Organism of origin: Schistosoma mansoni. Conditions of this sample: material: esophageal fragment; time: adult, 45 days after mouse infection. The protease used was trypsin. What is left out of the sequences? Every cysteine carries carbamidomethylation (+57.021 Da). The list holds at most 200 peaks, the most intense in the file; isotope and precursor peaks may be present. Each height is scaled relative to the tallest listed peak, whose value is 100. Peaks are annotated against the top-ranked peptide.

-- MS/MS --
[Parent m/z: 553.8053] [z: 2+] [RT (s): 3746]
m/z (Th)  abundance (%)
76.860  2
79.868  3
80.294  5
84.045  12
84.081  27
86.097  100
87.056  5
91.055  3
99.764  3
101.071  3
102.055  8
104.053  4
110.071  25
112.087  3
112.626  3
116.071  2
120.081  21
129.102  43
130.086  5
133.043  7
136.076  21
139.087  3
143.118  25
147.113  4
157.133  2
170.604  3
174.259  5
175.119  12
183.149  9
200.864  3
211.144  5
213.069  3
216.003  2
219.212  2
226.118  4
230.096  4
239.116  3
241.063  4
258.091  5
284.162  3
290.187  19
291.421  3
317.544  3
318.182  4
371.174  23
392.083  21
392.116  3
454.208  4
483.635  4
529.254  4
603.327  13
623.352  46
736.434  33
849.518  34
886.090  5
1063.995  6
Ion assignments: y1+ = 175.12, y5+ = 623.35, y6+ = 736.43, y7+ = 849.52, b2+ = 258.09, b3+ = 371.17, a1+ = 133.04, a2+ = 230.10, internal PL-CO = 183.15, internal PL = 211.14, imm. L/I = 86.10, imm. R-NH3 = 112.09, imm. F = 120.08
ID: CPLITSLFR (98%)
Molecular formula: C50H83N13O13S
Calculated mass: 1105.5954 Da
Bond coverage: 4 of 8
Species: Schistosoma mansoni
Neutral mass: 1105.596 Da
Order not fixed by the main ion series: C1-P2, T5-F8